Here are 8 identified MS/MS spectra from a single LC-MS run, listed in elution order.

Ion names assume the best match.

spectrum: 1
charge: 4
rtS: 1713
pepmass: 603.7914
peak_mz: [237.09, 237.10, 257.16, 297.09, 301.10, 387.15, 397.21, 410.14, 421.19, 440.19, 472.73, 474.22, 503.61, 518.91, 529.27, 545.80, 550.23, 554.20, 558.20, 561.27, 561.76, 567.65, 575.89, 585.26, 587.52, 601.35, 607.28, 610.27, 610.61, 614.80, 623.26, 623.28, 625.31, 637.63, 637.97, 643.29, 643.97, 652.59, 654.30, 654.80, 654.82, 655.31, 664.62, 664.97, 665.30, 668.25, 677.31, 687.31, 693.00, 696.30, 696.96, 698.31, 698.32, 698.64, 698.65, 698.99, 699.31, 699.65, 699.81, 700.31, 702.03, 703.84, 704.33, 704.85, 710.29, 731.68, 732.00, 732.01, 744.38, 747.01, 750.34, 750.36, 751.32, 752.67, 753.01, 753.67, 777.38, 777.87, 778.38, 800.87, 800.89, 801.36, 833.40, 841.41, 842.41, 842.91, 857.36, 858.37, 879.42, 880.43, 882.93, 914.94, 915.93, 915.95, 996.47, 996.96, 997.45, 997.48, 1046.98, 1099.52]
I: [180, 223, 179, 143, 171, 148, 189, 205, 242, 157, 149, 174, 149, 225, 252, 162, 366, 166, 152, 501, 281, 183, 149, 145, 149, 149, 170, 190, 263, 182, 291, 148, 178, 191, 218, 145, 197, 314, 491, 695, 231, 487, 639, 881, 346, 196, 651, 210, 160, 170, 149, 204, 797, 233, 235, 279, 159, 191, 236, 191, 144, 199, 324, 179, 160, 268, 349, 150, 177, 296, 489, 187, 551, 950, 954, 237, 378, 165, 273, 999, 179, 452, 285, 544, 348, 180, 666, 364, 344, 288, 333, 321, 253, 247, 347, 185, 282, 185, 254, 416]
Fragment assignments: y5 623.26 | y6 751.32 | y7 879.42 | y9^2 561.27 | y10^2 654.80 | y11^2 704.33 | y12^2 777.38 | y13^2 841.41 | y14^2 914.94 | y16^2 1046.98 | y17^3 753.01 | y3 or b4 421.19 | y15^3 or b16^3 664.97 | y15^2 or b16^2 996.47
Assignment: GVYTYM[Oxidation]QFVWNKKQSDVM[Oxidation]R
Conf.: 99%
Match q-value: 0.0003

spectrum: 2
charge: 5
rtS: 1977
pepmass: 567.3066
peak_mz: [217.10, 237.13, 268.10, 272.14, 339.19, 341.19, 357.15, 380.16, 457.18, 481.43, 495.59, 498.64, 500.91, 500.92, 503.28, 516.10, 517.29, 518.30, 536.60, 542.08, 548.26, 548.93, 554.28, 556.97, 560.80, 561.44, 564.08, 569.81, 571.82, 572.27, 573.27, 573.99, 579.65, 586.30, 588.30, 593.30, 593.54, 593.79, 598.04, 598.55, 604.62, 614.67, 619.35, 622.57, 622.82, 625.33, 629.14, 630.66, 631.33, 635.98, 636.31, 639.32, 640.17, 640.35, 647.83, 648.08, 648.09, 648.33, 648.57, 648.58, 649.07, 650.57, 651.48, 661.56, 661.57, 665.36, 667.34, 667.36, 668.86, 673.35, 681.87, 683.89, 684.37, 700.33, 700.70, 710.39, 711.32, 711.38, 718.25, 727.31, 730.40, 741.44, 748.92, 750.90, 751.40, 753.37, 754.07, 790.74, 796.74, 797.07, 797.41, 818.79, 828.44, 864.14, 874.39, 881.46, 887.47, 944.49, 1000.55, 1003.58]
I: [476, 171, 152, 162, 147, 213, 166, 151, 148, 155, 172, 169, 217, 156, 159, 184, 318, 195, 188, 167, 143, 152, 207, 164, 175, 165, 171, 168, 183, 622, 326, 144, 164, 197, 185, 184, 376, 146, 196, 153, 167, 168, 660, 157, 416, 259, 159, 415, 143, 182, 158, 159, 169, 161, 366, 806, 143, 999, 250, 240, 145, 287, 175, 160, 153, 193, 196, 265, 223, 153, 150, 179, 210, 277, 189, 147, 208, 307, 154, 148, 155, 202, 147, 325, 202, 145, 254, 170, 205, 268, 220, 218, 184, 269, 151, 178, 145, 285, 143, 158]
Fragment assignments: y2 272.14 | y4 572.27 | y5 700.33 | y6 828.44 | y12^2 750.90 | y17^2 1000.55 | y18^3 711.38 | b16^3 593.54 | a2 217.10
Assignment: MITVEKMLNSSVHLGHKVKQWNPR
Conf.: 98%
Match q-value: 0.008

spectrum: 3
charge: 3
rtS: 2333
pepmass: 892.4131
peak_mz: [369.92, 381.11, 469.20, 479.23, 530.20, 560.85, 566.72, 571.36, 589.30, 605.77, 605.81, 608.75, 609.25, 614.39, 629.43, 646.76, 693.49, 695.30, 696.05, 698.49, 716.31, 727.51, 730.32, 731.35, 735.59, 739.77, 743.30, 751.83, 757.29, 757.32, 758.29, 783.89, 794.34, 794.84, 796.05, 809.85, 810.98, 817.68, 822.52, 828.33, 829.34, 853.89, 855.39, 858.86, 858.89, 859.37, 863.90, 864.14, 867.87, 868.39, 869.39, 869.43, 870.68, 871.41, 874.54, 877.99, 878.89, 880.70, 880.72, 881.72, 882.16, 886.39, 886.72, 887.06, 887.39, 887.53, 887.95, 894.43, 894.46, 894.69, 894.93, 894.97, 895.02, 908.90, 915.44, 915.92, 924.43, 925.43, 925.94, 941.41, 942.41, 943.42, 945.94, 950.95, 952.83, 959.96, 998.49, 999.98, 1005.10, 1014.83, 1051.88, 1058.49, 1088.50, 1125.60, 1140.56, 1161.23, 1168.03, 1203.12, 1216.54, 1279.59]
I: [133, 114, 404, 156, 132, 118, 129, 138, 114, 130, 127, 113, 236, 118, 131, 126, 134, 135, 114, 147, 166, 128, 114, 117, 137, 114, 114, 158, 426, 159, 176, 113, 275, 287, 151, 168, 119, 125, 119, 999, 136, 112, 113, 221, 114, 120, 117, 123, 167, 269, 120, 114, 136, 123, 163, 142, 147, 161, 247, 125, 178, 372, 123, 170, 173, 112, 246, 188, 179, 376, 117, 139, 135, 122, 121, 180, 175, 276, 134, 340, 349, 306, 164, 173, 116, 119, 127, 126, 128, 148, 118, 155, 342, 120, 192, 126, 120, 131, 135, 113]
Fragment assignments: y3 469.20 | y5 757.29 | y6 828.33 | y7 941.41 | y8 1088.50 | y9 1216.54 | y13^2 751.83 | b9 1058.49 | b14^2 730.32 | b15^2 794.34 | b16^2 867.87 | b18^2 959.96 | b8-NH3 942.41 | y15^2 or b16-H2O^2 858.86 | b17^2 or y7-NH3 924.43 | precursor-H2O^3 886.39 | y6 iso1 829.34
Assignment: EDANTK[GG]SVVDGTGAQFIAQC[Carbamidomethyl]YMR
Conf.: 99%
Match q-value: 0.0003

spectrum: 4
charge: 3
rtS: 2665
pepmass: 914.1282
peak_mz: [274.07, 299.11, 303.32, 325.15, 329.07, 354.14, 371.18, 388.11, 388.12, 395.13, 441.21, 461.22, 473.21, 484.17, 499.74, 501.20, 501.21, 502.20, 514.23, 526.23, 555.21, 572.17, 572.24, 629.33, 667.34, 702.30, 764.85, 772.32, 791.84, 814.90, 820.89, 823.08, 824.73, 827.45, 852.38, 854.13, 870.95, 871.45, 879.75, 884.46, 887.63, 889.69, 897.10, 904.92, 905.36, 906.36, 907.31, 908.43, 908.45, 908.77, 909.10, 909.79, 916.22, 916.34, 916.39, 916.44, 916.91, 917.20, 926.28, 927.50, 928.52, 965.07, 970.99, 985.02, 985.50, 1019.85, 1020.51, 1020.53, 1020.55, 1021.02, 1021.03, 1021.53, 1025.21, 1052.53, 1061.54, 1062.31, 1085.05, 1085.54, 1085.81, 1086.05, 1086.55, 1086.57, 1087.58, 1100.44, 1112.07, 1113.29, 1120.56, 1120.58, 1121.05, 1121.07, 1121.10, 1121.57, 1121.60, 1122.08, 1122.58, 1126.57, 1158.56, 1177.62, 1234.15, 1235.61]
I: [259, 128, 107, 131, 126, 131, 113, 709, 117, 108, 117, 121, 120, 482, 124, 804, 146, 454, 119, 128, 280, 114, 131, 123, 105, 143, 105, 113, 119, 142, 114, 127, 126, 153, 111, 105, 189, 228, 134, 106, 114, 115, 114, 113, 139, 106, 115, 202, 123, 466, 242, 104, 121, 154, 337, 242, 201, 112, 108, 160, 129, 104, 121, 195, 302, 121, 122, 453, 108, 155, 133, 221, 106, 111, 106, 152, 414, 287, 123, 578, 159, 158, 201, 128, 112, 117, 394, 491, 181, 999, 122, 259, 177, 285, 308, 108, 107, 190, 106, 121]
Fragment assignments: y9 1121.57 | y13^2 764.85 | y15^2 870.95 | y16^2 927.50 | y17^2 985.50 | y18^2 1020.53 | y19^2 1085.05 | y20^2 1121.07 | y22^2 1234.15 | b3 274.07 | b4 388.11 | b5 501.20 | b6 572.24 | b8 772.32 | y4-NH3 461.22 | b5-NH3 484.17 | b6-NH3 555.21
Assignment: SDANLAEADIIVVNGHEIKC[Carbamidomethyl]IMATR
Conf.: 99%
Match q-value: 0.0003

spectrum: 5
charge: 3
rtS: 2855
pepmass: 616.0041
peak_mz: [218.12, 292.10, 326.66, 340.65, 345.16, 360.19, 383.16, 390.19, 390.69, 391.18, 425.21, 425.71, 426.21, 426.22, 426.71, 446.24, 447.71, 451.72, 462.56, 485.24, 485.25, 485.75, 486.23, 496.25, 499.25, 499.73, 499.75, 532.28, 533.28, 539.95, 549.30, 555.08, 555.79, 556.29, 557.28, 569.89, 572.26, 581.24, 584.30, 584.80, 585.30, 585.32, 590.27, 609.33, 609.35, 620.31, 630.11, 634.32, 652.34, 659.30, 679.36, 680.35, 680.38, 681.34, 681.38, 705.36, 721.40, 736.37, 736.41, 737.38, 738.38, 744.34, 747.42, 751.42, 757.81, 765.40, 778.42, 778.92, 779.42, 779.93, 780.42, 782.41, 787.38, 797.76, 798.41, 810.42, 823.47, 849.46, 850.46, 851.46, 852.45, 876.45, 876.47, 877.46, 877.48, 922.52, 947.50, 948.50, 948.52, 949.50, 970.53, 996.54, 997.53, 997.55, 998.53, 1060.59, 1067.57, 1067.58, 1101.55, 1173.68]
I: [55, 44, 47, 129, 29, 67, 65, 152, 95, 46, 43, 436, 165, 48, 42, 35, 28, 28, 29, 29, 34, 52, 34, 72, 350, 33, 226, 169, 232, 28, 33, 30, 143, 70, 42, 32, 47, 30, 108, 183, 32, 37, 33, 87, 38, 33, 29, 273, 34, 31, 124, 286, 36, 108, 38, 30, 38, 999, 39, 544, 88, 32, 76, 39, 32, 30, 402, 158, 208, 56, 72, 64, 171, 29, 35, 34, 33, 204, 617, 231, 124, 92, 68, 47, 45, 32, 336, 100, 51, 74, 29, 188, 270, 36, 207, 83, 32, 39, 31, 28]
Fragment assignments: y2 218.12 | y4 360.19 | y6 532.28 | y7 679.36 | y8 736.37 | y9 849.46 | y9^2 425.21 | y10 996.54 | y11 1067.58 | b5 549.30 | b6 680.35 | b7^2 390.69 | b8^2 426.21 | b9 997.53 | b9^2 499.75 | b10^2 555.79 | b11^2 584.80 | b6^2 or y7^2 340.65 | b8 or b17^2 850.46
Assignment: HARLAMVAFLGFATAAAK
Conf.: 99%
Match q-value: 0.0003

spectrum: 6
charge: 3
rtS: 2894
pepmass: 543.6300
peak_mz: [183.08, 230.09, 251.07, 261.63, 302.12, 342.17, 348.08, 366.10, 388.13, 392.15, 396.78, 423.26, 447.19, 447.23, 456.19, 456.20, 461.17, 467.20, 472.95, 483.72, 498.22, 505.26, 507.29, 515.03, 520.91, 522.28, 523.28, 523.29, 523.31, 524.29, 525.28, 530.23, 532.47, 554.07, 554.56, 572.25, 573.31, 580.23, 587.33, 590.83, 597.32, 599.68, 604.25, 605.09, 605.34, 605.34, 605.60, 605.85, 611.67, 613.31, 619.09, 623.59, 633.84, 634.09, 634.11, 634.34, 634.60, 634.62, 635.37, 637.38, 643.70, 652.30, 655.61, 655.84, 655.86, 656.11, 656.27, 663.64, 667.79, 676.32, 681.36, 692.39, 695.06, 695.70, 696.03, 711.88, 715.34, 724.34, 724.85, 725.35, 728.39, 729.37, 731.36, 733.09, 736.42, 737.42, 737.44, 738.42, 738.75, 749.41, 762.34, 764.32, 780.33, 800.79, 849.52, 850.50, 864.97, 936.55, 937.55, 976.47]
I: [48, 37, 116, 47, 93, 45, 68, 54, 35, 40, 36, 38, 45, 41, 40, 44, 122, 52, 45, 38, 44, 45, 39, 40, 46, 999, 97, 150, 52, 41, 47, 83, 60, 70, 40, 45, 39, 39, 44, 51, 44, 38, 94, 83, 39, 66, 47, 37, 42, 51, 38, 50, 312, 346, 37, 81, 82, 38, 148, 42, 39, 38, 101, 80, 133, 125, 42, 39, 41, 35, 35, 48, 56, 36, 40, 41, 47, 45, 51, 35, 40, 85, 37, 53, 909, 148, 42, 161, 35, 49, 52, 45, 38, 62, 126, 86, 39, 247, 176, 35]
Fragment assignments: y4 522.28 | y5 635.37 | y6 736.42 | y7 849.52 | y8 936.55 | y13^2 749.41 | b3 302.12 | b5 530.23 | b7 780.33 | y11-NH3^2 or y11-H2O^2 655.86 | y4 iso1 523.28 | y6 iso1 737.42 | y7 iso1 850.50 | y8 iso1 937.55
Assignment: MGLIDYSITLPIHR
Conf.: 99%
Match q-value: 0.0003

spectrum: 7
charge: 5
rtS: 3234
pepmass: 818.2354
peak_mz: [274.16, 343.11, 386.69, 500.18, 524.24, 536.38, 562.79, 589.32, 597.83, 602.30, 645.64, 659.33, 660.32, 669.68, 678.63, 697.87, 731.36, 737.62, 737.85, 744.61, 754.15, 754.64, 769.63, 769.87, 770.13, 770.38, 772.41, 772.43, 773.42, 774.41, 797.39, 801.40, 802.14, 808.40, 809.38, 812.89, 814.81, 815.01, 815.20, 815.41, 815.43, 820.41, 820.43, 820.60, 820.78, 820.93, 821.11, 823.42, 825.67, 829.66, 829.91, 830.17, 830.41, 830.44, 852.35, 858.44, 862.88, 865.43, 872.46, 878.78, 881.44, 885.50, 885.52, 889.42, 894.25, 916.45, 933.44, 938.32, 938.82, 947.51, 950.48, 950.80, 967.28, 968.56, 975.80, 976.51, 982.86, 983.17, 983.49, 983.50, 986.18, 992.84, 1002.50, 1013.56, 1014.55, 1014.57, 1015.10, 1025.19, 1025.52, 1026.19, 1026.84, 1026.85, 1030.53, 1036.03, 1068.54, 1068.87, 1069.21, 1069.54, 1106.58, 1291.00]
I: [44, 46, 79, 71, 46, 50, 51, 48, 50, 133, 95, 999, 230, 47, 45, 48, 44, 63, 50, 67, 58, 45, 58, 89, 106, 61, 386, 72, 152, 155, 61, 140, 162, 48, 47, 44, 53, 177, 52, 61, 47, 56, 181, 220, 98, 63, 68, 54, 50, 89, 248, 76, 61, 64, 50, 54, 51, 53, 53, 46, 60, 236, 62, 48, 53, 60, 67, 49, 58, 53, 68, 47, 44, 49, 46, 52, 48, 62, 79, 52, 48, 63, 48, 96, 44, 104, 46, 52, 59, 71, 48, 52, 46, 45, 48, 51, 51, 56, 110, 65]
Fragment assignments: y2 274.16 | y5 602.30 | y6 659.33 | y7 772.41 | y8 885.50 | y9 1013.56 | y27^3 1014.57 | b3 343.11 | b7 820.43 | b8 933.44 | b22^3 820.60 | b8-NH3 916.45 | y6 iso1 660.32 | y9 iso1 1014.55
Assignment: MPNIYNSLLIEGKTESGDRLKVVC[Carbamidomethyl]EVQQLLGDNVVR
Conf.: 90%
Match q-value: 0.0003

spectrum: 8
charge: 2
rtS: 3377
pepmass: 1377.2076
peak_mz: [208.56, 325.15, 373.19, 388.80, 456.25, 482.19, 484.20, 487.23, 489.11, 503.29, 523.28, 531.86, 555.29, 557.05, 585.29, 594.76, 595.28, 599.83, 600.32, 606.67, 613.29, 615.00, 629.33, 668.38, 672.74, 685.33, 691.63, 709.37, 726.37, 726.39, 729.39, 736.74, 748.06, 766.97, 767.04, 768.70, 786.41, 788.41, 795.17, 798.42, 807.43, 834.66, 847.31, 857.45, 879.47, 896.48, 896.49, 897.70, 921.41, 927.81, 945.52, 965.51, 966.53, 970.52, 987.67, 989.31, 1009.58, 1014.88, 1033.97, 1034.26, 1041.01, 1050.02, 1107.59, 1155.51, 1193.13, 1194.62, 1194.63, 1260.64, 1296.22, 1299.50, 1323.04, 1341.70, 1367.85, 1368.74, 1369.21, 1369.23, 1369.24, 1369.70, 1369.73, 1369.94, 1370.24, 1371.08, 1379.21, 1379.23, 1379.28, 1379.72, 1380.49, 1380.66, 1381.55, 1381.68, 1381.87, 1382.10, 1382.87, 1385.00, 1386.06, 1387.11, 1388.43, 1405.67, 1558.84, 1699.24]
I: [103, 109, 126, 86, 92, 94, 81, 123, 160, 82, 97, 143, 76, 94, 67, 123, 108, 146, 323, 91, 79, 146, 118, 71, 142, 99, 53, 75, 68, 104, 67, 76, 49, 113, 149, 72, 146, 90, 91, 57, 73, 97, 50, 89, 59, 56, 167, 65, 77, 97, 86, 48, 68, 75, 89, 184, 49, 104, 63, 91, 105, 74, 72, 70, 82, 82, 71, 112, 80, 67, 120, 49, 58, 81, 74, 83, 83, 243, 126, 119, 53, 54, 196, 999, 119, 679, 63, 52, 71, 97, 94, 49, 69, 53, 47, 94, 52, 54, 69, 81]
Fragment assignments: y3 373.19 | y4 487.23 | y5 600.32 | y6 786.41 | y7 857.45 | y8 970.52 | y9 1107.59 | y10 1194.62 | y11 1341.70 | b6 613.29 | b7 726.39 | b9 896.49 | b5-H2O 482.19 | b6-H2O 595.28 | b7-NH3 709.37 | b9-NH3 879.47 | b10-H2O 965.51 | b10-NH3 966.53 | a6 585.29
Assignment: EIGAELLAVSVDSQFSHLAWINTPR
Conf.: 90%
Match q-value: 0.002

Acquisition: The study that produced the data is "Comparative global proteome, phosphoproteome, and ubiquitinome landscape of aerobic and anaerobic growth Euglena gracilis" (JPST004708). Species: Euglena gracilis. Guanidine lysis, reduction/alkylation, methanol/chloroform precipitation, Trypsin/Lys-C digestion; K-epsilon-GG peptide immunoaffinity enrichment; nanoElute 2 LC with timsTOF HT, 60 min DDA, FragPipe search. Conditions of this sample: strain: NIES-48; material: cells; treatment: aerobic; medium: nitrogen-free modified Cramer-Myers medium pH 3.5; extract: K-epsilon-GG ubiquitin remnant peptide enrichment; method: timsTOF HT, 60 min gradient, DDA. Cleavage enzyme: trypsin. Low-resolution MS/MS; allow 0.5 m/z on fragment masses.